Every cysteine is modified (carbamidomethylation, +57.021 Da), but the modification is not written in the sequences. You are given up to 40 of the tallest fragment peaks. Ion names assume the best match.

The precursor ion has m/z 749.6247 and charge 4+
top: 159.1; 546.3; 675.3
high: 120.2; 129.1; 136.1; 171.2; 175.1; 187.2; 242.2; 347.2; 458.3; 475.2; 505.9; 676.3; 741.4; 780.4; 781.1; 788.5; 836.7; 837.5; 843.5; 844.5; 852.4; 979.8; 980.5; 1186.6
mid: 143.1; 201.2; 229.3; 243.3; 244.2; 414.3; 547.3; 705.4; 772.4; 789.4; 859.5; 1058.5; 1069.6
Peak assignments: y6 675.3 | y5 546.3 | immonium W 159.1 | immonium F 120.2 | y18++ 979.8 | immonium Y 136.1 | y4 475.2 | y7 788.5 | y3 347.2 | y1 175.1 | b7 852.4 | y14++ 780.4 | y6 iso1 676.3 | y15++ 836.7 | y5 iso1 547.3 | y7 iso1 789.4 | b4 414.3 | b6 705.4 | y8 859.5
Top candidate: GKDLYQFWGDIITDKLNEALEAQGDR
Reliability: near certain, 99%
Mods: none | Precursor error: -0.9 ppm | Measured neutral mass: 2994.470 Da | Order not fixed by the main ion series: G1-L4, Y5-Q6, G9-I11, T13-E18, G24-D25

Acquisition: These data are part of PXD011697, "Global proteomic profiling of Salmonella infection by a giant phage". Sample conditions: organism: Salmonella enterica serovar Typhimurium; material: cells; medium: M9CA medium with glucose. Digestion: trypsin. Instrument of acquisition: Orbitrap Fusion Lumos. Expect fragment mass errors of up to 0.5 m/z.